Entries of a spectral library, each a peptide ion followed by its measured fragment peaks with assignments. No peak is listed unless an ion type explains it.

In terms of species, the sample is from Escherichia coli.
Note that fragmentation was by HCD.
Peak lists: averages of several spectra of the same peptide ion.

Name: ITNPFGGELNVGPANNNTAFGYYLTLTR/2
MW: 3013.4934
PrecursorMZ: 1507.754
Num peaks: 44
212.103 6 int. NP
217.133 27 int. PF-28
228.134 5 int. LN
243.133 5 int. EL
244.092 9 int. GGE
245.128 15 int. PF
259.140 7 y2-17
276.166 16 y2
283.140 5 int. PAN
302.150 15 int. PFG
311.171 14 b3-18
329.182 8 b3
389.250 15 y3
460.220 12 int. TNPF
488.214 34 int. PFGGE
490.298 27 y4
573.305 12 b5
601.299 22 int. PFGGEL
603.382 20 y5
687.352 6 b7
766.446 25 y6
798.380 7 b8-18
799.367 8 b8-17
912.449 5 b9-17
928.455 5 y17-17(2+)
986.530 36 y8
1125.563 5 b11-17
1133.599 25 y9
1142.585 7 b11
1204.636 19 y10
1305.683 14 y11
1419.727 13 y12
1533.768 14 y13
1647.813 12 y14
1648.810 13 y14+i
1798.882 6 y16-17
1815.902 31 y16
1816.903 38 y16+i
1854.922 6 y17-18
1855.907 18 y17-17
1872.927 80 y17
1873.925 100 y17+i
2199.121 7 y20
2200.120 11 y20+i
Confidence: 99%

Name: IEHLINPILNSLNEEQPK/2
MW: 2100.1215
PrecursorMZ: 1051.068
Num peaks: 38
147.113 7 y1
183.150 4 int. PI-28
201.124 3 int. SL
211.144 4 int. PI
215.139 4 a2
223.156 10 int. HL-28
226.155 6 y2-18
244.093 5 int. NE
244.166 29 y2
249.099 3 int. EH-18
251.150 20 int. HL
267.109 9 int. EH
354.214 5 y3-18
355.198 8 y3-17
362.183 9 b3-18
364.235 7 int. HLI
372.225 4 y3
380.193 100 b3
465.282 17 a4
478.278 8 int. HLIN
493.277 66 b4
501.268 5 y4
578.368 7 a5
606.362 31 b5
630.311 4 y5
692.412 5 a6
720.405 28 b6
744.355 9 y6
817.451 4 b7
857.437 4 y7
944.470 8 y8
1058.512 13 y9
1171.597 11 y10
1364.710 5 y12-17
1381.735 45 y12
1495.780 35 y13
1608.863 18 y14
1721.943 7 y15
Confidence: 99%

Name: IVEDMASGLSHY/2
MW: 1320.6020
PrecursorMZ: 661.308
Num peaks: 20
136.076 15 imm. Y
185.165 100 a2
213.160 36 b2
301.129 6 y2-18
319.140 39 y2
344.150 12 int. VED
358.107 7 int. EDM-18
376.118 5 int. EDM
406.172 27 y3
457.229 6 b4
519.255 6 y4
576.278 14 y5
663.310 26 y6
734.344 18 y7
865.384 13 y8
866.398 6 y8+i
980.413 15 y9
981.429 5 y9+i
1109.458 27 y10
1208.524 7 y11
Confidence: 99%